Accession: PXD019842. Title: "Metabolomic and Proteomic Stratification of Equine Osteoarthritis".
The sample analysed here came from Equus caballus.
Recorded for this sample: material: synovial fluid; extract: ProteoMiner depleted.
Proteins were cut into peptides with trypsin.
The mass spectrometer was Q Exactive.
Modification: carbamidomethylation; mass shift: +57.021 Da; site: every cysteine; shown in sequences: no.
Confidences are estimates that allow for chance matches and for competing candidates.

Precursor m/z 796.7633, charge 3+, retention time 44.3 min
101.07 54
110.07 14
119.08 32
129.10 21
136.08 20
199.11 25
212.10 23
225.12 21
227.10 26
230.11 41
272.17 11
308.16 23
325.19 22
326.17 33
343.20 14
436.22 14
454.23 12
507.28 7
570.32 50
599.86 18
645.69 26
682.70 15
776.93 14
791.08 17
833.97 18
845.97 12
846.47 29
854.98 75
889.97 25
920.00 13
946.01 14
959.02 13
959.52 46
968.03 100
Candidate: (pyro)-QLTQPEPTLVREPTQATSRPR (90%)
Molecular formula: C102H170N32O34
Calculated monoisotopic mass: 2387.2557 Da
Precursor mass error: +5.2 ppm
Matched intensity: 69%
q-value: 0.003
What each peak is:
101.07 imm Q
199.11 PT internal
212.10 TQ-18 internal
225.12 b2
227.10 PE internal
230.11 TQ internal
272.17 y2
308.16 b3-18
325.19 LTQ-18 internal
326.17 b3
343.20 LTQ internal
436.22 b4-18
454.23 b4
507.28 y9(2+)
791.08 parent-17(3+)
845.97 y15-18(2+)
846.47 y15-17(2+)
854.98 y15(2+)
959.02 y17-18(2+)
959.52 y17-17(2+)
968.03 y17(2+)